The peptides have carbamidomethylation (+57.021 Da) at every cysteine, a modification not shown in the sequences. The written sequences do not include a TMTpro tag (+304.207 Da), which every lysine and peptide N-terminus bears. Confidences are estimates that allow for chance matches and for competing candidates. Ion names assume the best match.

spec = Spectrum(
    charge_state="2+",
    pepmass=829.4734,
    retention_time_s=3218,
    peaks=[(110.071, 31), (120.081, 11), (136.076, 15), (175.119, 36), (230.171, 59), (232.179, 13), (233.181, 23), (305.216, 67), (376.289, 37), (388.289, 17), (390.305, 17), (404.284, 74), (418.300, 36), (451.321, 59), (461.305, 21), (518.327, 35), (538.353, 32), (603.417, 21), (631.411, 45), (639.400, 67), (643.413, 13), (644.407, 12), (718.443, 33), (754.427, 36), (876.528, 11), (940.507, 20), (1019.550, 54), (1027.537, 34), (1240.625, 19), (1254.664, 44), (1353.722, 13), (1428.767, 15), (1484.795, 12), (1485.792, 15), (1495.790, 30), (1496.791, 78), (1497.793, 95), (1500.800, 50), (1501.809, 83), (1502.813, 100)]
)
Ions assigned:
y1	451.32
y2	538.35
y3	639.40
y4	754.43
y5	940.51
y6	1027.54
y9	1254.66
b1	404.28
b2	461.31
b3	518.33
b4	631.41
b5	718.44
b7	1019.55
a1	376.29
a4	603.42
whole tag	305.22
Best match: VGGLSWDTSK
Conf.: confident
Could also be: nothing close
PTMs: only the fixed ones | Calculated mass: 1656.9332 Da | Precursor mass error: -0.6 ppm | Intensity explained: 46% | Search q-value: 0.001 | Protein match: Heterogeneous nuclear ribonucleoprotein A/B (HNRNPAB, Q99729) | Position in protein: 73-82 | Protein's organism: Homo sapiens | Precursor neutral mass: 1656.932 Da | Peptide ends: one end was not made by the enzyme | Order not fixed by the main ion series: none

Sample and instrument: Sample organism: Homo sapiens. Conditions of this sample: material: cells. Enzyme: trypsin. Which fragmentation method? HCD.